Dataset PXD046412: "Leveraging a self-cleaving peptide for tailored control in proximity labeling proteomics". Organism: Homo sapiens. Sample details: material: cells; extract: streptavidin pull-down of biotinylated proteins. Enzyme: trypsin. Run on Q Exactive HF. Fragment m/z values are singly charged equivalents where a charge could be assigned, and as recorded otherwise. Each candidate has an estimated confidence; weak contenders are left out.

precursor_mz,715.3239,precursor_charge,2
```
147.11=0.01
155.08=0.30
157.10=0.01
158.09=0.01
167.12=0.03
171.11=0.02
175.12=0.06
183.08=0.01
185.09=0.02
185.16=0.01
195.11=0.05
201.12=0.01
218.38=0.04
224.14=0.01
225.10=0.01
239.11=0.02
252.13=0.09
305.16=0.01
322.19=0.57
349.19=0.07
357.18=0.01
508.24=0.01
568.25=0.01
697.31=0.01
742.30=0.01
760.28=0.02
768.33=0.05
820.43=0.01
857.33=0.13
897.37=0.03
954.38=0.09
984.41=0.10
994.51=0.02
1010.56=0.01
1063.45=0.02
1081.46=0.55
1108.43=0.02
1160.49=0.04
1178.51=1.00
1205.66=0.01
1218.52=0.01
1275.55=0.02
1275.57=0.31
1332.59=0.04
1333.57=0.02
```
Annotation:
175.12	y_1 +R
322.19	y_2 +F
568.25	y_4 +MD
768.33	y_6 +EA
897.37	y_7 +E
984.41	y_8 +S
1081.46	y_9 +P
1178.51	y_10 +P
1275.57	y_11 +P
1332.59	y_12 +G
155.08	b_2 +PG
252.13	b_3 +P
349.19	b_4 +P
158.09	y_1-17
305.16	y_2-17
1063.45	y_9-18
224.14	a_3
157.10	internal-PS-28
167.12	internal-PP-28
185.09	internal-PS
195.11	internal-PP
508.24	internal-PPPSE
Best candidate: PGPPPSEEAMDFR
Estimated confidence: almost certain, 99%
Other possibilities: n/a
Mods: none
Molecular formula: C62H92N16O21S
Precursor error: -0.8 ppm
Cleavages seen: 10 of 12
Species: Homo sapiens
Precursor neutral mass: 1428.633 Da